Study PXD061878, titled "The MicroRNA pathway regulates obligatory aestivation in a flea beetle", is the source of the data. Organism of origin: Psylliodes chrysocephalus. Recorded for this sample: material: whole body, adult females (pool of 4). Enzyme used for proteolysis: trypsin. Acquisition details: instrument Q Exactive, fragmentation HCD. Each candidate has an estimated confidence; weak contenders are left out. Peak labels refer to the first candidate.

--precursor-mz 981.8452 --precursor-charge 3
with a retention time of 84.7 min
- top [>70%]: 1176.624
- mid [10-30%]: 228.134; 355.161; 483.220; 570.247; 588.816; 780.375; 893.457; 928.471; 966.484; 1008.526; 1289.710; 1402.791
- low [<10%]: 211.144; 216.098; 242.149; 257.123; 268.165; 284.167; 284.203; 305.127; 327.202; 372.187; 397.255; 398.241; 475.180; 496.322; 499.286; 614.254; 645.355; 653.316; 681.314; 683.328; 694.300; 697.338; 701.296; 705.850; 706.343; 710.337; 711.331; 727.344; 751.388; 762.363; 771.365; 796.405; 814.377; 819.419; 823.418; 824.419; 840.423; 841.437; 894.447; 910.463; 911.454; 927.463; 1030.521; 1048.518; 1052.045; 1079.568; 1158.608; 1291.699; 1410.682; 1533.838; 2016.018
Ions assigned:
211.144	internal LP
216.098	internal NT
228.134	internal LN
257.123	internal QQ
284.167	y2+
355.161	internal PEQ
397.255	y3+
398.241	b4+
483.220	internal PEQQ
496.322	y4+
499.286	b5+
588.816	y9++
614.254	internal PEQQM
645.355	y10++
710.337	b7-H2O+
711.331	b7-NH3+
727.344	internal PEQQML
780.375	internal PLFC(+57.02)YV
819.419	y6+
823.418	b8-H2O+
824.419	b8-NH3+
841.437	b8+
910.463	b9-H2O+
911.454	b9-NH3+
928.471	b9+
966.484	y7+
1008.526	y16++
1052.045	y17++
1079.568	y8+
1176.624	y9+
1289.710	y10+
1402.791	y11+
1410.682	b13+
1533.838	y12+
2016.018	y16+
Top hit: GILNTNDLSPEQQMLLPLFC(+57.02)YVIHK
How sure: near certain
Chemical formula: C133H211N33O38S2 | Share of listed intensity explained: 71% | Bond coverage: 14 of 24 | From protein: Presequence protease, mitochondrial (PSYICH_LOCUS6277, A0A9P0CNM9) | Protein's organism: Psylliodes chrysocephalus | Residues the ladder does not order: G1-N4, N6-L8, P10-Q13, C20-Y21, H24-K25